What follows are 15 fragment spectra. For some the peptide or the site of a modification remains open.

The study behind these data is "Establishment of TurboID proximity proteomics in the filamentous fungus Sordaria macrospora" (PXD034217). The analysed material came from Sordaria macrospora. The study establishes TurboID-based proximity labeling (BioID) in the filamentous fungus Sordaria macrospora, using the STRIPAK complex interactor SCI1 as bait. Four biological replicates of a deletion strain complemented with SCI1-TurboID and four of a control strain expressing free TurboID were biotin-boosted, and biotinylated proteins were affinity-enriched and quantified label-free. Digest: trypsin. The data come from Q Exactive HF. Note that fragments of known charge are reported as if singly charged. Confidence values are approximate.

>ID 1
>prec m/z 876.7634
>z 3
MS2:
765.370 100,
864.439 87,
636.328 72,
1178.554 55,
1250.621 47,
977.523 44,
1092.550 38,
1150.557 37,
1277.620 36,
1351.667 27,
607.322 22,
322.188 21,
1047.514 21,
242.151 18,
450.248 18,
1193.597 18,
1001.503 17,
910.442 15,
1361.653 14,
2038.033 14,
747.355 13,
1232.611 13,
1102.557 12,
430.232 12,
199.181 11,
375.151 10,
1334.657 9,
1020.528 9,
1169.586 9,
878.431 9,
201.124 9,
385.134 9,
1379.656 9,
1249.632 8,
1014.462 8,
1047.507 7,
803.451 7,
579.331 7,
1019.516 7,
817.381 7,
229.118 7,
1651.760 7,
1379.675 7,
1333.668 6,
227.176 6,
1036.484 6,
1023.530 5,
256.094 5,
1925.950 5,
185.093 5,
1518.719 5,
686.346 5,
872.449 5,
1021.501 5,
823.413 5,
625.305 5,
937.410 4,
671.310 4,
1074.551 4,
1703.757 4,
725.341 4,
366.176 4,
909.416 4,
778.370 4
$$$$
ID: LQVEHPVS[+27.9949]EMVTGTDLVEWQFR (prob. 0.75); else LQVEHPVSEMVT[+27.9949]GTDLVEWQFR (prob. 0.10)
Localization is not certain.
Organism: Sordaria macrospora
Peak assignments (best match): 201.124 -> int. VT; 229.118 -> int. VE; 242.151 -> b2; 322.188 -> y2; 366.176 -> int. VEH; 375.151 -> int. TGTD; 450.248 -> y3; 607.322 -> b5; 636.328 -> y4; 671.310 -> int. PVS[+27.9949]EMV; 747.355 -> y5-H2O; 765.370 -> y5; 803.451 -> b7; 817.381 -> b15-H2O++; 864.439 -> y6; 977.523 -> y7; 1019.516 -> a9; 1047.507 -> b9; 1092.550 -> y8; 1150.557 -> a10; 1178.554 -> b10; 1193.597 -> y9; 1232.611 -> y10-H2O; 1249.632 -> a11; 1250.621 -> y10; 1277.620 -> b11; 1333.668 -> y11-H2O; 1351.667 -> y11; 1361.653 -> b12-NH3; 1518.719 -> b14-H2O; 1651.760 -> b15

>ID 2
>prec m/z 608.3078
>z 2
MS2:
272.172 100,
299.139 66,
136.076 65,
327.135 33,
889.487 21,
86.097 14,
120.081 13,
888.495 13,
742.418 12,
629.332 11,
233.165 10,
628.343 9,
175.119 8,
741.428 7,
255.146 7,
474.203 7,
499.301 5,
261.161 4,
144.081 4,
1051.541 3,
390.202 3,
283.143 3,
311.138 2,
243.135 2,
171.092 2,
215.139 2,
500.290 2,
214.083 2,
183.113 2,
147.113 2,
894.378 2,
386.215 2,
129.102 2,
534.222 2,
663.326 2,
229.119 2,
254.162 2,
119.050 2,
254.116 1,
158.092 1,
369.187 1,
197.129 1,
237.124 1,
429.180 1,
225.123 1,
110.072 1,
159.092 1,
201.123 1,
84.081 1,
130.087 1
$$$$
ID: YYFIEINPR as its M+1 isotope (prob. 0.25); else YYFIEIN[+0.9840]PR (prob. 0.25)
The 1 Da shift has two readings: isotope or deamidation.
Peak assignments (best match): 86.097 -> imm L/I; 120.081 -> imm F; 136.076 -> imm Y; 158.092 -> y1-NH3; 175.119 -> y1; 215.139 -> int. IE-CO; 225.123 -> int. IE-H2O; 233.165 -> int. FI-CO; 243.135 -> int. IE; 254.162 -> y2-H2O; 255.146 -> y2-NH3; 261.161 -> int. FI; 272.172 -> y2; 283.143 -> int. YF-CO; 299.139 -> a2; 311.138 -> int. YF; 327.135 -> b2; 369.187 -> y3-NH3; 386.215 -> y3; 390.202 -> int. FIE; 474.203 -> b3; 499.301 -> y4; 628.343 -> y5; 741.428 -> y6; 888.495 -> y7

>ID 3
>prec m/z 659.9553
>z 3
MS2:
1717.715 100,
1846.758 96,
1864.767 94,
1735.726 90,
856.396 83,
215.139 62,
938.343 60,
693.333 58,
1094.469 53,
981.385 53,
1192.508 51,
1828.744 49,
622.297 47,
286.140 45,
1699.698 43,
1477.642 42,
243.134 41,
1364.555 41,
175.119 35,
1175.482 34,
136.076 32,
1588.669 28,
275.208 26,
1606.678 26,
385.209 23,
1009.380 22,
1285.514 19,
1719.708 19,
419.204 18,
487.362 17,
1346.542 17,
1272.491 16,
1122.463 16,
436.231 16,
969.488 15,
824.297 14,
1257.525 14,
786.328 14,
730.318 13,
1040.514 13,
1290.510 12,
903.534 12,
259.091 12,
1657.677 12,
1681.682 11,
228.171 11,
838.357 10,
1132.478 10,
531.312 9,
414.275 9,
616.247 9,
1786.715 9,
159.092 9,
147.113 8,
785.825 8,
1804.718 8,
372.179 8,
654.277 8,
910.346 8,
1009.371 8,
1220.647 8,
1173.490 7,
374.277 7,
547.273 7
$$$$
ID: IEEELGDNAIYAGENFR plus a calcium ion in place of two protons (+37.947 Da), site not determined (prob. 0.90)
Organism: Sordaria macrospora
Peak assignments: 136.076 -> imm Y; 175.119 -> y1; 215.139 -> a2; 243.134 -> b2; 259.091 -> int. EE; 372.179 -> b3; 419.204 -> y3-NH3; 436.231 -> y3; 622.297 -> y5; 654.277 -> y11++; 693.333 -> y6; 730.318 -> y13-H2O++; 824.297 -> b7; 856.396 -> y7; 910.346 -> a8; 938.343 -> b8; 969.488 -> y8; 981.385 -> a9; 1009.380 -> b9; 1040.514 -> y9; 1094.469 -> a10; 1122.463 -> b10; 1290.510 -> y11-NH3; 1346.542 -> y12-H2O; 1364.555 -> y12; 1477.642 -> y13; 1588.669 -> y14-H2O; 1606.678 -> y14; 1717.715 -> y15-H2O; 1735.726 -> y15; 1786.715 -> b16-NH3; 1846.758 -> y16-H2O; 1864.767 -> y16

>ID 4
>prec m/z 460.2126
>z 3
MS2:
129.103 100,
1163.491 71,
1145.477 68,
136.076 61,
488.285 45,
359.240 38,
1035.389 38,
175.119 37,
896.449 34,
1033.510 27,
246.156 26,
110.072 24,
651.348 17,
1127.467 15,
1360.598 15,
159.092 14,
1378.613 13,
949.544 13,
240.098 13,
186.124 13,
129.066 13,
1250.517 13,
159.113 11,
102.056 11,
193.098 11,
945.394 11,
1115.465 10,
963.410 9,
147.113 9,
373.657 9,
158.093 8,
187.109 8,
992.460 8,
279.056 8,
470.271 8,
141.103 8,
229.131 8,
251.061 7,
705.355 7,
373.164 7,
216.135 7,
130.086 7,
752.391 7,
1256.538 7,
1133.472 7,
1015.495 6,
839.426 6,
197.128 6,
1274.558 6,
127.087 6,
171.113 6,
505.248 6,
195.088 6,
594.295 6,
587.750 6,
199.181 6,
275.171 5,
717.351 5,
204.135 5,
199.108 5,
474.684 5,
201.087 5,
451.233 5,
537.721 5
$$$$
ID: no reliable match

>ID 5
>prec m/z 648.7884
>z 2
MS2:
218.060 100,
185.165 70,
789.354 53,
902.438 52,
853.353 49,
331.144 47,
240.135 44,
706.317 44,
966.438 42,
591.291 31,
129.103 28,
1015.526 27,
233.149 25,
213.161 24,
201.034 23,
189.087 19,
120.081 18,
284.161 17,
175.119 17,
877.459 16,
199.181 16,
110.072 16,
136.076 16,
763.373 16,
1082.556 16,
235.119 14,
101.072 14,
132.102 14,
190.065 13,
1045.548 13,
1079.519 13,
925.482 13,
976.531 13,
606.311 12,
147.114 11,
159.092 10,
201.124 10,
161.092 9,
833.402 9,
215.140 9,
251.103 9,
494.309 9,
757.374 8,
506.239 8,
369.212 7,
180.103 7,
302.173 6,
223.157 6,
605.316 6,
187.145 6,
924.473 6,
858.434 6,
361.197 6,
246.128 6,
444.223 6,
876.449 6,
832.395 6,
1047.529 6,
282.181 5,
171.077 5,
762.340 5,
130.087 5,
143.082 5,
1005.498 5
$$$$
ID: GC[+57.0215]LLM[+15.9949]DT[+27.9949]TWR (prob. 0.45); else GC[+57.0215]LLM[+15.9949]DTT[+27.9949]WR (prob. 0.45)
Localization is not certain.
Organism: Sordaria macrospora
Peak assignments (best match): 159.092 -> imm W; 175.119 -> y1; 190.065 -> a2; 218.060 -> b2; 331.144 -> b3; 361.197 -> y2; 591.291 -> y4; 706.317 -> y5; 789.354 -> y6-CH4SO; 853.353 -> y6; 902.438 -> y7-CH4SO; 966.438 -> y7; 1015.526 -> y8-CH4SO; 1079.519 -> y8

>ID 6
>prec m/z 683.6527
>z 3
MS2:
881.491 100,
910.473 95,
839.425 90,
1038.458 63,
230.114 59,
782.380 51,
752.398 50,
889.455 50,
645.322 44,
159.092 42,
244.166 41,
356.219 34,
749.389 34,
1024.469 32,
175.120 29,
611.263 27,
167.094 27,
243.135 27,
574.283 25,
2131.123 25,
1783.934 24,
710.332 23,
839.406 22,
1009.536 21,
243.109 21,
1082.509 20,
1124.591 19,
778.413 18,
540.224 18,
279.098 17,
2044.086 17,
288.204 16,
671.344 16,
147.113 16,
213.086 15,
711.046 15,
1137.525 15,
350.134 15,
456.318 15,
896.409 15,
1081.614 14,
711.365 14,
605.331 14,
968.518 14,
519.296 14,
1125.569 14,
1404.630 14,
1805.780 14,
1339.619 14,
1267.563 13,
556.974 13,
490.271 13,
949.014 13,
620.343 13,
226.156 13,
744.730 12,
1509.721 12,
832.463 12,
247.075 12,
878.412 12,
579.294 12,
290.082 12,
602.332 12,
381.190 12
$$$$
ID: MDVH[+57.0215]AVWAGWGHASENPK (prob. 0.70)
Peak assignments: 147.113 -> y1; 159.092 -> imm W; 226.156 -> y2-H2O; 244.166 -> y2; 247.075 -> b2; 540.224 -> b4; 574.283 -> y5; 611.263 -> b5; 645.322 -> y6; 710.332 -> b6; 782.380 -> y7; 839.406 -> y8; 896.409 -> b7; 1024.469 -> b9; 1082.509 -> y10; 1267.563 -> b11; 1339.619 -> y12; 1404.630 -> b12; 1509.721 -> y14; 1805.780 -> b16

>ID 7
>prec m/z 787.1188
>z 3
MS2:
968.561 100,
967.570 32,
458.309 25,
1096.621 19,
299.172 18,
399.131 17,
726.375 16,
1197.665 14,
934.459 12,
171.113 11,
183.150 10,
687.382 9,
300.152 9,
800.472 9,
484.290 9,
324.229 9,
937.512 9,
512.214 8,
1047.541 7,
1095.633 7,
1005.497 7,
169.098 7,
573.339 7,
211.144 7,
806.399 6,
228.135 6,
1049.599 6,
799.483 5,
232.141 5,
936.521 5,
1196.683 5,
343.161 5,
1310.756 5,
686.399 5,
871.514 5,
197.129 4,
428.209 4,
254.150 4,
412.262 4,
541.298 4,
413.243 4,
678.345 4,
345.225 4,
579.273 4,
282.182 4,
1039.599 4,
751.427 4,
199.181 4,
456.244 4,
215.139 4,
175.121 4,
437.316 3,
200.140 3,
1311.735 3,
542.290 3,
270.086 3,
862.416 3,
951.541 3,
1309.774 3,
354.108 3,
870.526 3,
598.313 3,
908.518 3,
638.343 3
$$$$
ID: AVQIEGQPIILTGAPALNN[+0.9840]LLGR (prob. 0.98)
Bond coverage: 20 of 22
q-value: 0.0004
Organism: Sordaria macrospora
Peak assignments: 169.098 -> int. AP; 171.113 -> b2; 175.121 -> y1; 183.150 -> int. PI-CO; 197.129 -> int. LT-H2O; 200.140 -> int. VQ-CO; 211.144 -> int. PI; 215.139 -> int. LT; 228.135 -> int. VQ; 232.141 -> y2; 282.182 -> int. PAL; 299.172 -> b3; 324.229 -> int. PII; 343.161 -> int. LNN[+0.9840]; 345.225 -> y3; 412.262 -> b4; 437.316 -> int. PIIL; 456.244 -> int. LNN[+0.9840]L; 458.309 -> y4; 541.298 -> b5; 573.339 -> y5; 598.313 -> b6; 687.382 -> y6; 726.375 -> b7; 800.472 -> y7; 806.399 -> b8-NH3; 871.514 -> y8; 936.521 -> b9; 951.541 -> y9-NH3; 968.561 -> y9; 1039.599 -> y10; 1049.599 -> b10; 1096.621 -> y11; 1197.665 -> y12; 1310.756 -> y13

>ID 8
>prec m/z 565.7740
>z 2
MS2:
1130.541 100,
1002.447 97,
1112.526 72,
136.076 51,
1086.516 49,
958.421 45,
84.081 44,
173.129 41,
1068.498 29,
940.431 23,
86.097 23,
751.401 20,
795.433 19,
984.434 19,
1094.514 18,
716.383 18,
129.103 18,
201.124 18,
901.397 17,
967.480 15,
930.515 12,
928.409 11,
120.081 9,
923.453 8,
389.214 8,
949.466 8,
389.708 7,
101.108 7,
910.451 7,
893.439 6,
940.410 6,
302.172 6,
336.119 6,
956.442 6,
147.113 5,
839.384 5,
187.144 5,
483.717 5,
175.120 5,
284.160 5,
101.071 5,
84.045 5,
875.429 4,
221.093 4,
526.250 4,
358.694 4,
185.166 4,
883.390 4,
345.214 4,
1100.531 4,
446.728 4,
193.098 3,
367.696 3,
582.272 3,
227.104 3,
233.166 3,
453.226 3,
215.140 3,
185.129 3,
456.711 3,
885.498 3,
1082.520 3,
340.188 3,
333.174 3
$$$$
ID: unidentified

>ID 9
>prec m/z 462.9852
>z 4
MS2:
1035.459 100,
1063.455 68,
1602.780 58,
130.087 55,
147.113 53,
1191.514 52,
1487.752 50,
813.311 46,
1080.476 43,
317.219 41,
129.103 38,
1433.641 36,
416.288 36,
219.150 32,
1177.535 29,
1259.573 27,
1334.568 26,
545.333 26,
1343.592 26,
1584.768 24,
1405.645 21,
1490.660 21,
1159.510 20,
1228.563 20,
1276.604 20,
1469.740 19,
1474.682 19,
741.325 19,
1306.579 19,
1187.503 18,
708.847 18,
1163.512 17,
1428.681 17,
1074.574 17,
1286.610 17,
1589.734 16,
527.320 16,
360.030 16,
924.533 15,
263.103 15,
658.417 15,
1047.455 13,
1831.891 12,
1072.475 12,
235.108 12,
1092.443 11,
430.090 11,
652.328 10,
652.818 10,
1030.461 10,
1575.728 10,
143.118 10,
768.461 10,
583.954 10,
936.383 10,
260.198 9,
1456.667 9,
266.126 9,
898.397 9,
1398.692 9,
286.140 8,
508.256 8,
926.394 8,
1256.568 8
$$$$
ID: VFDALNDIHQLEVGIK with a calcium ion in place of two protons (+37.947 Da) (unlocalised) (prob. 0.90)
Organism: Sordaria macrospora
Peak assignments: 129.103 -> y1-H2O; 130.087 -> y1-NH3; 147.113 -> y1; 219.150 -> a2; 235.108 -> int. FD-CO; 260.198 -> y2; 263.103 -> int. FD; 266.126 -> int. HQ; 286.140 -> int. EVG; 317.219 -> y3; 416.288 -> y4; 508.256 -> int. HQLE; 527.320 -> y5-H2O; 545.333 -> y5; 583.954 -> y15+++; 652.328 -> y11++; 658.417 -> y6; 768.461 -> y7-H2O; 813.311 -> b7; 898.397 -> a8; 926.394 -> b8; 1035.459 -> a9; 1063.455 -> b9; 1163.512 -> a10; 1191.514 -> b10; 1286.610 -> y11-NH3; 1405.645 -> a12; 1433.641 -> b12; 1469.740 -> y13-H2O; 1487.752 -> y13; 1584.768 -> y14-H2O; 1589.734 -> b14; 1602.780 -> y14

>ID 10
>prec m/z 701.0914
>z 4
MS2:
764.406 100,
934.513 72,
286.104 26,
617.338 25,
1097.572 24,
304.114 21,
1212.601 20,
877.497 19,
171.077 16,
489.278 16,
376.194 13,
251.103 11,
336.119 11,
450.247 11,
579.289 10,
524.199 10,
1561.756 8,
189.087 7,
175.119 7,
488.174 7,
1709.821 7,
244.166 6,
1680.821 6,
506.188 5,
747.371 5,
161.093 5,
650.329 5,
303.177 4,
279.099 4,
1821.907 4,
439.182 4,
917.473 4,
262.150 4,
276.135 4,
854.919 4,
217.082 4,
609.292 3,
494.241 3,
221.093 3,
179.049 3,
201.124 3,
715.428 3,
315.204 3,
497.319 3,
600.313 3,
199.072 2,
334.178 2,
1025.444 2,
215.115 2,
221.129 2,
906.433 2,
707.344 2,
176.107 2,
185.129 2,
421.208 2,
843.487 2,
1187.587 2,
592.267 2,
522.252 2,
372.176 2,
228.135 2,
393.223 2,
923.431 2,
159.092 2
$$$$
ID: no peptide assigned

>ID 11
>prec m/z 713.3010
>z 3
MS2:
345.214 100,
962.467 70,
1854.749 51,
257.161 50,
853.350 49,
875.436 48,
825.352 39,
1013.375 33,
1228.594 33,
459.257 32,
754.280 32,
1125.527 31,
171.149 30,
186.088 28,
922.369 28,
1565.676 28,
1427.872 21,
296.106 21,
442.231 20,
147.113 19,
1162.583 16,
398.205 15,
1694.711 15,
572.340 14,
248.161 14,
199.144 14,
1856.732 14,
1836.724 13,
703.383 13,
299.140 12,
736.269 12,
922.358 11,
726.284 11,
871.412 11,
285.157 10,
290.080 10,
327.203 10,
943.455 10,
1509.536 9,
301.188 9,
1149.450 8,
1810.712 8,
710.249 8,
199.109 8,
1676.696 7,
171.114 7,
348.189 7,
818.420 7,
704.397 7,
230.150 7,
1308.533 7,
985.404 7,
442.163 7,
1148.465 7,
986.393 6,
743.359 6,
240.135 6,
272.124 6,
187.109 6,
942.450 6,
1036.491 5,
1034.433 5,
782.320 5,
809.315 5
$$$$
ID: AGGVC[+57.0215]EGTVC[+57.0215]YSGDMLNPTK + a sodium ion in place of a proton (+21.982 Da) (site open) (prob. 0.90)
Organism: Sordaria macrospora
Peak assignments: 147.113 -> y1; 171.114 -> int. PT-CO; 186.088 -> b3; 199.109 -> int. PT; 230.150 -> y2-H2O; 248.161 -> y2; 257.161 -> a4; 285.157 -> b4; 327.203 -> y3-H2O; 345.214 -> y3; 442.231 -> y4-NH3; 459.257 -> y4; 572.340 -> y5; 703.383 -> y6; 726.284 -> a8; 736.269 -> b8-H2O; 754.280 -> b8; 825.352 -> a9; 853.350 -> b9; 875.436 -> y8; 962.467 -> y9; 1013.375 -> b10; 1125.527 -> y10; 1676.696 -> y15-NH3; 1836.724 -> y16-NH3

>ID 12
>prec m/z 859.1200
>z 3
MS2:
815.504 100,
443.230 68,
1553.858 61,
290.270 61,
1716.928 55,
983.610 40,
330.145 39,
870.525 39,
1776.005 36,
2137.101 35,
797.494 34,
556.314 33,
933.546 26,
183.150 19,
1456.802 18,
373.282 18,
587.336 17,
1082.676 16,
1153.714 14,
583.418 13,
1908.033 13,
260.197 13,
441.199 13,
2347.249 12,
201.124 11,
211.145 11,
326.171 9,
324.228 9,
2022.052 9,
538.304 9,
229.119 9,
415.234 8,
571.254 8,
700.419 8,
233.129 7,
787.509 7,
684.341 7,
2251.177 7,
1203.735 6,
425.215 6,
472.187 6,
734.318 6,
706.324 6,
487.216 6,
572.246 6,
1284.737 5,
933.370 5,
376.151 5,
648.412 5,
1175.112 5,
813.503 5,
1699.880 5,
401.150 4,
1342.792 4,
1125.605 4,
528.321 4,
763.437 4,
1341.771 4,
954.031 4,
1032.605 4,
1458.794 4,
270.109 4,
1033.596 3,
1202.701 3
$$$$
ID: not identified

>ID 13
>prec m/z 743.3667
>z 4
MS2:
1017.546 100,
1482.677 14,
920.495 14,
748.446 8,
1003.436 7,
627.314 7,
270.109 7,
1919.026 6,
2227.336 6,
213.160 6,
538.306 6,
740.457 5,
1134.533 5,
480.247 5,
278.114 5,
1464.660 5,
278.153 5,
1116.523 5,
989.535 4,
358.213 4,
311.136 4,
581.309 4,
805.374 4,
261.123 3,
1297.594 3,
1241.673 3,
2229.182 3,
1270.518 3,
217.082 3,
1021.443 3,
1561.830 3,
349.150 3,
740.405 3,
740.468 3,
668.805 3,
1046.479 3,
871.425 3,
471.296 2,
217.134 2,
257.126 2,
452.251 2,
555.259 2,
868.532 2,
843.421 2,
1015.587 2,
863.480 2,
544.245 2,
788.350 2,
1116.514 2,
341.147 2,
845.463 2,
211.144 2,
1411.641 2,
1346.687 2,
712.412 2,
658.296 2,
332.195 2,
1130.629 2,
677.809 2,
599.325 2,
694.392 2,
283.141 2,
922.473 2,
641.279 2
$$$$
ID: VLSEDNFESLYNAAASEIPGS[+27.9949]PIFIMK (prob. 0.90)
Bond coverage: 13 of 26
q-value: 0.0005
Organism: Sordaria macrospora
Peak assignments: 211.144 -> int. IP; 213.160 -> b2; 217.082 -> int. SE; 257.126 -> int. NAA; 270.109 -> int. PGS[+27.9949]; 278.114 -> int. YN; 278.153 -> y2; 349.150 -> int. YNA; 358.213 -> int. PIF; 471.296 -> int. PIFI; 480.247 -> int. PGS[+27.9949]PI; 538.306 -> y4; 627.314 -> int. PGS[+27.9949]PIF; 641.279 -> b6-NH3; 748.446 -> y6; 788.350 -> b7-NH3; 805.374 -> b7; 845.463 -> y7-H2O; 920.495 -> y8; 1003.436 -> b9-H2O; 1017.546 -> y9; 1021.443 -> b9; 1116.523 -> b10-H2O; 1130.629 -> y10; 1134.533 -> b10; 1297.594 -> b11; 1411.641 -> b12; 1464.660 -> b13-H2O; 1482.677 -> b13

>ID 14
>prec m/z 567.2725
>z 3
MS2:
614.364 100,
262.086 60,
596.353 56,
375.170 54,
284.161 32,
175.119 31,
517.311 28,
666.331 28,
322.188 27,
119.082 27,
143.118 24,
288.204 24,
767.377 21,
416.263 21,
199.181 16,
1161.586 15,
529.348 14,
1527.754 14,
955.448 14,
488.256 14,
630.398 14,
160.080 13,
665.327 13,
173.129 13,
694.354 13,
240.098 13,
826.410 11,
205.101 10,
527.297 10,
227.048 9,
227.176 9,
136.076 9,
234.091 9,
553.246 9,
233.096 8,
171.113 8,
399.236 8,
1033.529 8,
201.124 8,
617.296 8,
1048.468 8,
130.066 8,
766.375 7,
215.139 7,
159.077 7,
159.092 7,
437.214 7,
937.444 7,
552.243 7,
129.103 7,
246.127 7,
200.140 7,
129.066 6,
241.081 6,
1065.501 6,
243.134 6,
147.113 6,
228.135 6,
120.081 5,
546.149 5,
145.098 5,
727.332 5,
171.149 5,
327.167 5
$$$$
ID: TC[+57.0215]LLEQEN[-17.0265]DPTQLR (prob. 0.70)
Peak assignments: 175.119 -> y1; 199.181 -> int. LL-CO; 215.139 -> int. LE-CO; 227.176 -> int. LL; 234.091 -> a2; 243.134 -> int. LE; 262.086 -> b2; 288.204 -> y2; 327.167 -> int. PTQ; 375.170 -> b3; 399.236 -> y3-NH3; 416.263 -> y3; 488.256 -> b4; 517.311 -> y4; 596.353 -> y5-H2O; 614.364 -> y5; 617.296 -> b5; 826.410 -> y7; 937.444 -> y8-H2O; 955.448 -> y8; 1065.501 -> y9-H2O

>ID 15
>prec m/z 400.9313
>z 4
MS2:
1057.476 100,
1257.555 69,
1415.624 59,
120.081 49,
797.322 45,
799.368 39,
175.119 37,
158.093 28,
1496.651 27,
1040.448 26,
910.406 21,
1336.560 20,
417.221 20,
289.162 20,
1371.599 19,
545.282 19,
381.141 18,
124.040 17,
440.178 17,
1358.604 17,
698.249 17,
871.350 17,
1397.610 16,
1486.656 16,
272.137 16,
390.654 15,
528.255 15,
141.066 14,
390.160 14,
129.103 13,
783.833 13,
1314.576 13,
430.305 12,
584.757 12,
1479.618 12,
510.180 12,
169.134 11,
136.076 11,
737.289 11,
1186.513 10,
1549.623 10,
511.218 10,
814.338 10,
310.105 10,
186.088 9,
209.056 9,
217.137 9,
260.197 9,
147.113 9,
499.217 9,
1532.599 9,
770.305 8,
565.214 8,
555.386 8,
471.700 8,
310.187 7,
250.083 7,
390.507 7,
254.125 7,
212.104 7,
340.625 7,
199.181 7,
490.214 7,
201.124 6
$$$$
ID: NAGTAEFLVDQQNR plus a calcium ion in place of two protons (+37.947 Da), site not determined (prob. 0.90)
Organism: Sordaria macrospora
Peak assignments: 120.081 -> imm F; 158.093 -> a2; 175.119 -> y1; 186.088 -> b2; 272.137 -> y2-NH3; 289.162 -> y2; 340.625 -> y5-H2O++; 390.160 -> y6-H2O++; 390.654 -> y6-NH3++; 417.221 -> y3; 528.255 -> y4-NH3; 545.282 -> y4; 584.757 -> y9-H2O++; 698.249 -> y5; 797.322 -> y6; 910.406 -> y7; 1040.448 -> y8-NH3; 1057.476 -> y8; 1186.513 -> y9; 1257.555 -> y10; 1358.604 -> y11; 1397.610 -> y12-H2O; 1415.624 -> y12; 1486.656 -> y13